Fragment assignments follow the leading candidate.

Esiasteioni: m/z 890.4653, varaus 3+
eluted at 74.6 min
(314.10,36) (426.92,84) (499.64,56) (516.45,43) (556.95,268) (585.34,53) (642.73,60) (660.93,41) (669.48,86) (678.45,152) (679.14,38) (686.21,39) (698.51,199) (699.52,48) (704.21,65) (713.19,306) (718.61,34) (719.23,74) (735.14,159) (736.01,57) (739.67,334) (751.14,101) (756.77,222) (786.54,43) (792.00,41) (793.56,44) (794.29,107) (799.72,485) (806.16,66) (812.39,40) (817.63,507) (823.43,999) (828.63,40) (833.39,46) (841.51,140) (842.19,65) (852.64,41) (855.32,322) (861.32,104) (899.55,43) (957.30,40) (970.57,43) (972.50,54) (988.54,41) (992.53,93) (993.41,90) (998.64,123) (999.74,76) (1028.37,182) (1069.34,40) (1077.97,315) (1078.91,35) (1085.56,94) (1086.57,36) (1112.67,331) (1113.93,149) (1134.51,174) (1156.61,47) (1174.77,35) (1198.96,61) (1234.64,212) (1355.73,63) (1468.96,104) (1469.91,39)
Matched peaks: 516.45 y5+ | 828.63 y9+ | 988.54 y10+ | 1174.77 y12+ | 585.34 b4+ | 698.51 b5+ | 799.72 b6+ | 998.64 b8+ | 1112.67 b9+ | 556.95 b9++ | 713.19 b12++ | 806.16 b14++ | 841.51 b15++ | 957.30 b17++ | 992.53 b18++ | 1028.37 b19++ | 1077.97 b20++ | 1134.51 b21++ | 852.64 b7-H2O+ | 739.67 b13-H2O++ | 669.48 b11++ or y7-NH3+ | 699.52 b5+ isotope | 999.74 b8+ isotope
Plausible peptides:
#1 [TMT6plex]-AGNLITAQNPQSADAC[Carbamidomethyl]AAAVIEALA, 90%
PTMs: a TMT 6/10/11-plex tag on the N-terminus and carbamidomethylation on C16
Chemical formula: C110[13C]4H190N31[15N]O39S
Bond coverage: 15 of 24
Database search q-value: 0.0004
Protein match: DJ-1/PfpI domain-containing protein (PECAL_5P03980, A0A8J2X2A5)
Position in protein: 205-229
Measured neutral mass: 2668.374 Da
Residues the ladder does not order: A1-L4, A7-Q8, P10-S12, E22-A25

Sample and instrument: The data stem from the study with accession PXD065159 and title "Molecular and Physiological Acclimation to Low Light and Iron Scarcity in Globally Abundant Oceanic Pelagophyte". Species sampled: Pelagomonas calceolata. Conditions of this sample: strain: CCMP1756; material: cells; medium: Aquil synthetic seawater; mixed conditions: iron replete, deplete and resupply at high and low light, day and night, plus pooled reference; fraction: 9. Protease for the digest: trypsin. Fragmentation by CID; spectra measured on LTQ Orbitrap Velos. The fragment scans are low resolution (about ±0.5 m/z).